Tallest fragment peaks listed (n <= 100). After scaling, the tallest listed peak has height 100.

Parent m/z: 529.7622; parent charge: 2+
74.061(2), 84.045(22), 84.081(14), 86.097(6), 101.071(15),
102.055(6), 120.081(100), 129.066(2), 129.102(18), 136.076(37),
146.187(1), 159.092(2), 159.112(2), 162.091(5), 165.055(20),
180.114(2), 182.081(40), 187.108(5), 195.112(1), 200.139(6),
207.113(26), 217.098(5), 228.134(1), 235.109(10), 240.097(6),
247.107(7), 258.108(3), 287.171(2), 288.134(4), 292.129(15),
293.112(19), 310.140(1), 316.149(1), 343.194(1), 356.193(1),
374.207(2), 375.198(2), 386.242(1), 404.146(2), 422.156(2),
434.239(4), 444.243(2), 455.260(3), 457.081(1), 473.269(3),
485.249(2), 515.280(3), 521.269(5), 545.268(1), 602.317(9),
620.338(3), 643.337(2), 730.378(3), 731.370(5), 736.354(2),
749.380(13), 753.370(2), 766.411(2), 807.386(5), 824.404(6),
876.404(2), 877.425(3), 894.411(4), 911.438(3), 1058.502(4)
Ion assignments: imm E-H2O 84.045; imm K-NH3 84.081; imm Q 101.071; imm E 102.055; imm F 120.081; imm Y 136.076; int. SV-CO 159.112; y1 182.081; int. SV 187.108; int. AK 200.139; a2 207.113; b2-H2O 217.098; b2 235.109; int. EQ-H2O 240.097; int. EQ 258.108; int. SAK 287.171; b3-H2O 288.134; y2-H2O 292.129; y2-NH3 293.112; y2 310.140; int. SVE 316.149; b7^2+ 375.198; y3-NH3 422.156; b4 434.239; int. KSVE 444.243; b5 521.269; b6 620.338; b7-H2O 731.370; y6-NH3 736.354; b7 749.380; y6 753.370; y7-NH3 807.386; y7 824.404; b8 877.425; y8-NH3 894.411; y8 911.438
Peptide call: FSAKSVEQY
Confidence: 99%
Not ruled out: none close
Molecular formula: C48H71N11O16
Calculated monoisotopic mass: 1057.5080 Da
Intensity explained: 78%
Bonds covered: 8 of 8
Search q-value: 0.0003
Protein: YEATS domain-containing protein 2 (YEATS2, Q9ULM3)
Position in protein: 1174-1182
Observed mass: 1057.510 Da

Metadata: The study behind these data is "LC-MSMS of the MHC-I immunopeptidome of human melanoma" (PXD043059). Species of origin: Homo sapiens. The samples were not digested with a protease. Mass spectrometer: orbitrap.